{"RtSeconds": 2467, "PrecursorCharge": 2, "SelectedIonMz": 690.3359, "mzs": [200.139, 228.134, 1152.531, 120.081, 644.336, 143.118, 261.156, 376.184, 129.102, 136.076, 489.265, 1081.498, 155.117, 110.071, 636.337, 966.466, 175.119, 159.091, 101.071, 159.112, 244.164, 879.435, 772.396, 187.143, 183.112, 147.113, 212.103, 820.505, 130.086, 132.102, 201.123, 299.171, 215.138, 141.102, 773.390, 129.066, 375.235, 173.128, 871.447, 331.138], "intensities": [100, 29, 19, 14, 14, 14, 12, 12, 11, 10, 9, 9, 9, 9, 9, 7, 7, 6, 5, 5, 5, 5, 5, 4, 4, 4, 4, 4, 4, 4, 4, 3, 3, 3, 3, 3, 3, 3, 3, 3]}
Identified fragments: y1 (147.113); y2 (261.156); y3 (376.184); y4 (489.265); y5 (636.337); y7 (879.435); y8 (966.466); y9 (1081.498); y10 (1152.531); b2 (228.134); b3 (299.171); y1-H2O (129.102); y1-NH3 (130.086); a2 (200.139); internal-SGW (331.138); immonium F (120.081); immonium W (159.091)
Proposed peptide: (cam)-GLADSGWFLDNK 0.65 or none of these 0.35

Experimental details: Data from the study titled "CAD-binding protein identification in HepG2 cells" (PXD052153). The specimen is from Homo sapiens. The study asks how CAD (trifunctional carbamoyl-phosphate synthase, aspartate transcarbamoylase, dihydroorotase) promotes cancer cell proliferation. FLAG-tagged CAD was affinity-purified from stably expressing HepG2 cells, and co-purifying proteins were identified by tandem mass spectrometry. The sample: strain: HepG2; material: cell lysate; genotype: stable expression of FLAG-tagged CAD; treatment: pull-down with bait FLAG-CAD; extract: anti-FLAG M2 affinity purification, on-bead tryptic digest. Protease used: trypsin. Acquisition details: instrument Q Exactive, fragmentation HCD.